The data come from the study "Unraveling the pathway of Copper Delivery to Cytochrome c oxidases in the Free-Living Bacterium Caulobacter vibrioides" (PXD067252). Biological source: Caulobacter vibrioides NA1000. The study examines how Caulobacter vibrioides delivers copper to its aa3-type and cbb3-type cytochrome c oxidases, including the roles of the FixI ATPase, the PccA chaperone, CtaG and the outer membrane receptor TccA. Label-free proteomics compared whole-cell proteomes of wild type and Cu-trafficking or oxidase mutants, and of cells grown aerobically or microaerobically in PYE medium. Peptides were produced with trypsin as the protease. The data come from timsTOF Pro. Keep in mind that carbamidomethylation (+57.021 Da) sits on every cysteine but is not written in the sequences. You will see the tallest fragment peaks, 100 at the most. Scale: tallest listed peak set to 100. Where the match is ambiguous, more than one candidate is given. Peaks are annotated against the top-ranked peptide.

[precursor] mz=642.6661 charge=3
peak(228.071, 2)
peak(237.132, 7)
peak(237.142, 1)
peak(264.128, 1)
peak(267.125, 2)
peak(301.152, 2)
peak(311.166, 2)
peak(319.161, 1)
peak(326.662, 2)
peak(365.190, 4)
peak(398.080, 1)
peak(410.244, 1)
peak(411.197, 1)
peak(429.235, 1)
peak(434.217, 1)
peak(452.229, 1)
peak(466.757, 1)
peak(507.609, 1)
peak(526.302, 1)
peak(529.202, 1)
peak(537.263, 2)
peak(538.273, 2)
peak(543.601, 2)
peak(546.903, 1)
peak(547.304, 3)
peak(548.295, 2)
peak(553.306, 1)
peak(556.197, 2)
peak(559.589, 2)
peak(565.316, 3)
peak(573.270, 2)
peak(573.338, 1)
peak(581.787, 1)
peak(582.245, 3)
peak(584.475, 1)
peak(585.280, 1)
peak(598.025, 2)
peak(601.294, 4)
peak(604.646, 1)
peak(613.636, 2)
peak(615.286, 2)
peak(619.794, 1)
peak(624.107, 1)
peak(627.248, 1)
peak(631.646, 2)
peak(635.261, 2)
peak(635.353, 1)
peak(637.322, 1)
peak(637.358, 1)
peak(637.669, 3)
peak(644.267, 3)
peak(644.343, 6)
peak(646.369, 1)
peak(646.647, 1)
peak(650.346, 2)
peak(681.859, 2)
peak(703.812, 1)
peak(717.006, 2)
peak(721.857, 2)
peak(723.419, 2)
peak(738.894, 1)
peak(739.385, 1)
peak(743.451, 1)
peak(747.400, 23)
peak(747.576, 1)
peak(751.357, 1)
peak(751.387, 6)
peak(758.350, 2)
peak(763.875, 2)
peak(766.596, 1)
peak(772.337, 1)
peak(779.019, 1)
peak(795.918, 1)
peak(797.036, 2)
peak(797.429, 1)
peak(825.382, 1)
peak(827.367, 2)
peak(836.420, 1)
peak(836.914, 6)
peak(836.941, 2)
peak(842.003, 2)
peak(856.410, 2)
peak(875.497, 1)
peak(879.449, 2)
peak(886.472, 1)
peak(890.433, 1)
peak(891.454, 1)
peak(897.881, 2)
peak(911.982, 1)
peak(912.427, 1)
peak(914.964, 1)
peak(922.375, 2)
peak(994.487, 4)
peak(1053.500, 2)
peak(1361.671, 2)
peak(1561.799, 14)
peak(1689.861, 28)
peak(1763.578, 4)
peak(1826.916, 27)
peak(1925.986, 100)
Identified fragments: 319.161 y3 +GDK, 537.263 y5 +FA, 650.346 y6 +L, 747.400 y7 +P, 875.497 y8 +K, 466.757 y9^2 +G, 1361.671 y12 +WQD, 1561.799 y14 +SI, 1689.861 y15 +Q, 1826.916 y16 +H, 237.132 b2 +VH, 365.190 b3 +Q, 452.229 b4 +S, 565.316 b5 +I, 751.387 b6 +W, 879.449 b7 +Q, 994.487 b8 +D, 890.433 b16^2, 301.152 y3-H2O, 836.420 y15-H2O^2, 836.914 y15-NH3^2, 434.217 b4-H2O, 547.304 b5-H2O, 581.787 b10-NH3^2, 795.918 b14-NH3^2, 1925.986 p, 601.294 internal-PLFAGD
Top hit: VHQSIWQDGKPLFAGDK
Certainty: 0.99
Could also be: none in contention
Modifications: none; Chemical formula: C88H132N24O25; Calculated mass: 1924.9795 Da; Mass error: -1.6 ppm; Share of listed intensity explained: 68%; Bond coverage: 14 of 16; Protein match: Glutamine synthetase (glnA, A0A0H3C9D7); Location: 271-287; Termini: one end was not made by the enzyme